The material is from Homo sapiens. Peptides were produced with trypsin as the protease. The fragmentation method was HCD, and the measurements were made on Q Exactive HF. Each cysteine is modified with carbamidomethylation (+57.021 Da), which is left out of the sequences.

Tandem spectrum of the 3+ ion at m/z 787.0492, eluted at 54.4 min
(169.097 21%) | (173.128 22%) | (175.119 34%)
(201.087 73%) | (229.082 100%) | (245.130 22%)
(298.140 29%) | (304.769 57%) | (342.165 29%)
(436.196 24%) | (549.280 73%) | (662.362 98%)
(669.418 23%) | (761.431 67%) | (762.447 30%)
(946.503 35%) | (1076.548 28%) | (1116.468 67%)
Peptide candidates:
#1 FPVFNM[+15.9949]SYNPAENAVLLCTR, 0.90
Calculated monoisotopic mass: 2358.1137 Da
Matched intensity: 65%
Backbone bonds with an ion: 8 of 19
Organism: Homo sapiens
Stretches of unproven order: F1-P2, V3-N9, P10-E12, N13-A14, C18-T19
Explained peaks: 175.12 (y1) | 436.20 (y3) | 549.28 (y4) | 662.36 (y5) | 761.43 (y6) | 946.50 (y8) | 245.13 (b2) | 1116.47 (b9) | 169.10 (internal-PA) | 201.09 (internal-AE) | 298.14 (internal-PAE)